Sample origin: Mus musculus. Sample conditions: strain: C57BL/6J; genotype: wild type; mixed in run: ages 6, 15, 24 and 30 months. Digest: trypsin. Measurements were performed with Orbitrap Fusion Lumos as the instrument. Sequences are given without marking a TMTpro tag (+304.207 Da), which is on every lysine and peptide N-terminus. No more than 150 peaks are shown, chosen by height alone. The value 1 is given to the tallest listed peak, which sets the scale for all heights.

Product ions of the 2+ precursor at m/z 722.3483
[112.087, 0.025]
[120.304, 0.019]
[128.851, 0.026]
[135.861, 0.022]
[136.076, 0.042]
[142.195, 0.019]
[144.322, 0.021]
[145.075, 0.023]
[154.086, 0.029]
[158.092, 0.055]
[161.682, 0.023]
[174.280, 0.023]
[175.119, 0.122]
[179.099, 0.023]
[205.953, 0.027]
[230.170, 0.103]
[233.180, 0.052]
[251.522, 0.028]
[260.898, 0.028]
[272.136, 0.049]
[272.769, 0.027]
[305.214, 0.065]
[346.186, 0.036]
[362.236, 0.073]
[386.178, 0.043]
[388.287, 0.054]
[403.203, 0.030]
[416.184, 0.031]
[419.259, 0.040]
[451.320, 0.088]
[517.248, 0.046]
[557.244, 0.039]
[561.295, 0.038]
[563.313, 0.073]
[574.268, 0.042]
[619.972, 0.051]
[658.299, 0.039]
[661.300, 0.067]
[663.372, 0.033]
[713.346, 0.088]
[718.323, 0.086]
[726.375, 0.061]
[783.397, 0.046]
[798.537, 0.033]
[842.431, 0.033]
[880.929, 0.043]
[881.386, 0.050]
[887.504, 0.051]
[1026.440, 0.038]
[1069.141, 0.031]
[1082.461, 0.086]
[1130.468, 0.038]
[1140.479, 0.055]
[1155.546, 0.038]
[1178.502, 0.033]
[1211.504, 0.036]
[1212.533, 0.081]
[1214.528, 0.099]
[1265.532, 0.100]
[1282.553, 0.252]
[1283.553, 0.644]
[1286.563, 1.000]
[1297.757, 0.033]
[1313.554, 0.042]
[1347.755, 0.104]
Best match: GGGSYGSGGGGGGGR
Probability: 99%
Precursor error: -0.2 ppm
Cleavages seen: 11 of 14
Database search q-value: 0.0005
Protein: Keratin, type II cytoskeletal 1 (KRT1, P04264)
Position in protein: 535-549
Species: Homo sapiens
Observed mass: 1442.682 Da
Order taken from the database: G3-S4
Explained peaks:
* 112.087 = Imm-R-NH3
* 136.076 = Imm-Y
* 158.092 = y1-NH3
* 175.119 = y1
* 272.136 = y3-NH3
* 305.214 = intact tag
* 346.186 = y4
* 362.236 = b1
* 386.178 = y5-NH3
* 403.203 = y5
* 419.259 = b2
* 517.248 = y7
* 557.244 = y8-NH3
* 563.313 = b4
* 574.268 = y8
* 661.300 = y9
* 713.346 = parent-H2O++
* 718.323 = y10
* 726.375 = b5
* 783.397 = b6
* 881.386 = y11
* 1082.461 = y14
* 1155.546 = b12